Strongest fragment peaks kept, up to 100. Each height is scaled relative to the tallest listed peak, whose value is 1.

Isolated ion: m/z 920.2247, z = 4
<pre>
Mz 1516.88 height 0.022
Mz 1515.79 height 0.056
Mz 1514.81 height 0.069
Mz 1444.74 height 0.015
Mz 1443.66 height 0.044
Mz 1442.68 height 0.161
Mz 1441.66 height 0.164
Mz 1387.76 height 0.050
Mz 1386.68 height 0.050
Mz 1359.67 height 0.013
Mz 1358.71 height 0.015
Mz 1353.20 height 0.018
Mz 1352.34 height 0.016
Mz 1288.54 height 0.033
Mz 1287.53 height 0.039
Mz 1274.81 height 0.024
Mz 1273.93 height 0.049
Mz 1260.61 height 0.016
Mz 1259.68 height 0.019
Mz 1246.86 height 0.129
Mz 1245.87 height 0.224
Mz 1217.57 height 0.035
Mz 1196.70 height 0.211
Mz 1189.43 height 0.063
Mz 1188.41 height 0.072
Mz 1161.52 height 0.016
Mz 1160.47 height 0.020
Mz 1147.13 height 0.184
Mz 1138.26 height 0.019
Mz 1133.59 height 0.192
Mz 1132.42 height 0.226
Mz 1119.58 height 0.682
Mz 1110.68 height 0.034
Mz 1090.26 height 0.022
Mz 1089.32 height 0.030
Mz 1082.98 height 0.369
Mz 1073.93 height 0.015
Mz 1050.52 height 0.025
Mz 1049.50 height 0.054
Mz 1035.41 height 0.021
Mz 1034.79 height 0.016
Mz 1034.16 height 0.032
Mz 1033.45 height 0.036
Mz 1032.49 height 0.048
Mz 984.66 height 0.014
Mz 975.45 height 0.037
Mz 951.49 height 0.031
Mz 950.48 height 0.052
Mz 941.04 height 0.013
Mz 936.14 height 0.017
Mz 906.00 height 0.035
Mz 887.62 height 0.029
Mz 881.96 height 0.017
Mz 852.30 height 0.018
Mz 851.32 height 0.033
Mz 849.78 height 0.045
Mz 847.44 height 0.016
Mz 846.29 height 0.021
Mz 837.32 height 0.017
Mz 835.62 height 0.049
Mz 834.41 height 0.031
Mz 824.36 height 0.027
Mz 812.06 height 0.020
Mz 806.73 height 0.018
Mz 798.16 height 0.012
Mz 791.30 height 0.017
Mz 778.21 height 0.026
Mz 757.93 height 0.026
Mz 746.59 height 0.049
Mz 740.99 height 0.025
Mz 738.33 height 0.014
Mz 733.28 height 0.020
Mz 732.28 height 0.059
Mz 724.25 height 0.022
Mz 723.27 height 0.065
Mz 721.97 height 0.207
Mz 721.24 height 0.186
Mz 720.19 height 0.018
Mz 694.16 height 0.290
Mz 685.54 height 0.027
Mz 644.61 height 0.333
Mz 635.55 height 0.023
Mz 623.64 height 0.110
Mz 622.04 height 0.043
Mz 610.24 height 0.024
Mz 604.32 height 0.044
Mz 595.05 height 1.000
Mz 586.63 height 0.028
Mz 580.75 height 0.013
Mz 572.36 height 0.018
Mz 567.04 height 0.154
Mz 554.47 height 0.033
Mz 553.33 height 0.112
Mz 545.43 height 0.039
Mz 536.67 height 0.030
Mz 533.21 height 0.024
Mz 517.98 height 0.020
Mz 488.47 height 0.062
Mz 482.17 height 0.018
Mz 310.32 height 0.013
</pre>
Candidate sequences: {"[+229.1629]-ATMAQNENVVVQPVVAENIPVIPLSDS[+79.9663]PPPSR": "95%"}
Mods: a TMT 6/10/11-plex tag on the N-terminus and phosphorylation on S27
Monoisotopic mass: 3676.8739 Da
Precursor error: -1.1 ppm
Share of listed intensity explained: 66%
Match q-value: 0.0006
Species: Homo sapiens
Observed mass: 3676.870 Da
Order taken from the database: A1-M3, N8-V9, P13-I19, P20-I22, P23-S27, P28-R32
Peak identities: b3+ (533.21) | y5+ (553.33) | y5+ isotope (554.47) | y10++ (567.04) | b9++ (595.05) | b4+ (604.32) | y11++ or y12-H3PO4++ (623.64) | b10++ (644.61) | b11++ (694.16) | y13++ (721.24) | b5+ (732.28) | b5+ isotope (733.28) | y8-H3PO4+ (824.36) | b6+ (846.29) | b7+ (975.45) | y20++ (1082.98) | b19++ (1119.58) | y10+ (1132.42) | y10+ isotope (1133.59) | b9+ (1188.41) | b9+ isotope (1189.43) | y23++ (1245.87) | b10+ (1287.53) | b10+ isotope (1288.54) | b11+ (1386.68) | b11+ isotope (1387.76) | y13+ (1441.66) | y13+ isotope (1442.68) | b12+ (1514.81) | b12+ isotope (1515.79)

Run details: The sample was taken from Homo sapiens. Sample details: strain: HEK293T; material: cells; extract: phosphopeptide enrichment (Fe-NTA); fraction: 6. Cleaved with trypsin. Instrument = Orbitrap Fusion Lumos; fragmentation = CID. Expect fragment mass errors of up to 0.5 m/z.